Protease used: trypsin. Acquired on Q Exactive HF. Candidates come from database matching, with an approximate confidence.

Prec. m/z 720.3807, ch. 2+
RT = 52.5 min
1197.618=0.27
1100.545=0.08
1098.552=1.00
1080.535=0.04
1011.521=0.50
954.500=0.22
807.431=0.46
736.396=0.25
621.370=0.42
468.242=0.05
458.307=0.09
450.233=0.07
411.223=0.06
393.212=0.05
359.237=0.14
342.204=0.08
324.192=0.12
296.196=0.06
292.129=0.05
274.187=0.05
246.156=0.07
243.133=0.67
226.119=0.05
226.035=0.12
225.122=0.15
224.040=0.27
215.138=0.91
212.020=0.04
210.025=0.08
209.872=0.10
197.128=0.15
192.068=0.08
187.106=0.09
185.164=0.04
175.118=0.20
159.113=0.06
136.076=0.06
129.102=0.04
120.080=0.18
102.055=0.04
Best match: ELVSGFADYVLAR
P(correct): 99%
Formula: C66H102N16O20
Calculated mass: 1438.7456 Da
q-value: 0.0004
Order taken from the database: E1-L2
Fragment matches: {"102.055": "a(1)", "120.080": "imm(F)", "136.076": "imm(Y)", "159.113": "int. VS-CO", "175.118": "y(1)", "187.106": "int. VS", "215.138": "a(2)", "225.122": "b(2)-H2O", "243.133": "b(2)", "246.156": "y(2)", "292.129": "int. SGF", "324.192": "b(3)-H2O", "342.204": "b(3)", "359.237": "y(3)", "411.223": "b(4)-H2O", "458.307": "y(4)", "468.242": "b(5)-H2O", "621.370": "y(5)", "736.396": "y(6)", "807.431": "y(7)", "954.500": "y(8)", "1011.521": "y(9)", "1080.535": "y(10)-H2O", "1098.552": "y(10)", "1197.618": "y(11)"}